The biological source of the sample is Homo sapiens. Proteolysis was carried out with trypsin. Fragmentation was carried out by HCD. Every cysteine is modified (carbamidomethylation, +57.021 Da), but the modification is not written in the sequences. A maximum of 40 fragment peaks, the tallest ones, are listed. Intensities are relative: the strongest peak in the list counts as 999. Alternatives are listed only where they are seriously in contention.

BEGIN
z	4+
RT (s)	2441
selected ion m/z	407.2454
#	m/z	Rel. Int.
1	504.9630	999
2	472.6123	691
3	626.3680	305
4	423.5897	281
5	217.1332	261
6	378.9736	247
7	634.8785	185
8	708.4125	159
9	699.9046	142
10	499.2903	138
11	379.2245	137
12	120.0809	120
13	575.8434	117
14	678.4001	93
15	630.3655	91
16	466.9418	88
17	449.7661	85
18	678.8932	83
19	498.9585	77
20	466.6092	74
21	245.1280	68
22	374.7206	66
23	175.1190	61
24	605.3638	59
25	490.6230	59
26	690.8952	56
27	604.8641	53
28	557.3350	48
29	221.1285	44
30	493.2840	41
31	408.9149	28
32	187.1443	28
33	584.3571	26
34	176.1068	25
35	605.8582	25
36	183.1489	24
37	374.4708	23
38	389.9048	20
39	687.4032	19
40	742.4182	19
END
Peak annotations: 120.08 (imm. F) | 175.12 (y1) | 183.15 (a2) | 217.13 (int PF-CO) | 245.13 (int PF) | 378.97 (y12++++) | 379.22 (y12++++ iso1) | 389.90 (y9+++) | 423.59 (y10+++) | 449.77 (y7++) | 472.61 (y11+++) | 504.96 (y12+++) | 575.84 (b10-NH3++) | 584.36 (b10++) | 626.37 (y10-NH3++) | 634.88 (y10++) | 699.90 (y11-NH3++) | 708.41 (y11++)
Sequence: IPFTLRPQTLRQR (high)
Mods: none
Calculated mass: 1624.9525 Da
Bond coverage: 7 of 12
Source protein: Intron Large complex component GCFC2 (GCFC2, P16383)
Residues: 189-201